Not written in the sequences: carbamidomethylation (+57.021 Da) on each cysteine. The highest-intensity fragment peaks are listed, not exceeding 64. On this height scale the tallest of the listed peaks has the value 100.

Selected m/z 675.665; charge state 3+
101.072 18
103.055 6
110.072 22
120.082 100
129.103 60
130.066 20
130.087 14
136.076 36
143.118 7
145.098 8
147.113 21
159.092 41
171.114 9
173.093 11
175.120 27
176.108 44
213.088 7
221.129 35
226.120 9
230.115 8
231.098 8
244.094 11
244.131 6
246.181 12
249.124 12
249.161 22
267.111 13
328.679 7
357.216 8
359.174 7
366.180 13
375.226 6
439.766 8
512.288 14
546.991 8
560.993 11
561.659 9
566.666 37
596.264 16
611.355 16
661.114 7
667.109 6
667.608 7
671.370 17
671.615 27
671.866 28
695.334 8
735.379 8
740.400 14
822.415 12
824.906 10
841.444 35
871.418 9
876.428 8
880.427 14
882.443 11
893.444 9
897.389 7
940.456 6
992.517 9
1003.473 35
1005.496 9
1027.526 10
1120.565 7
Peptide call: FTQYDKNTWTEVHEVK
How sure: 0.99
Modified residues: none
Elemental formula: C92H133N23O29
Monoisotopic mass: 2023.9640 Da
Backbone bonds with an ion: 10 of 15
Source protein: L-amino-acid oxidase (IL4I1, Q96RQ9)
Position in protein: 138-153
Protein's organism: Homo sapiens
Peak labels: {"Imm-Q": 101.072, "Imm-H": 110.072, "Imm-F": 120.082, "y1-18": 129.103, "y1-17": 130.087, "Imm-Y": 136.076, "y1": 147.113, "Imm-W": 159.092, "int TE-18": 213.088, "a2": 221.129, "int TQ": 230.115, "int TE": 231.098, "int DK": 244.131, "y2": 246.181, "b2": 249.124, "int HE": 267.111, "y3-18": 357.216, "b3-18": 359.174, "int EVH": 366.180, "y3": 375.226, "y4": 512.288, "y5": 611.355, "y6": 740.400, "y13(2+)": 824.906, "y7": 841.444, "y14-17(2+)": 880.427, "y8": 1027.526}

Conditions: The sample derives from Homo sapiens. Recorded for this sample: material: cell line; strain: OVCA433. For digestion, trypsin was used. Fragmented by HCD.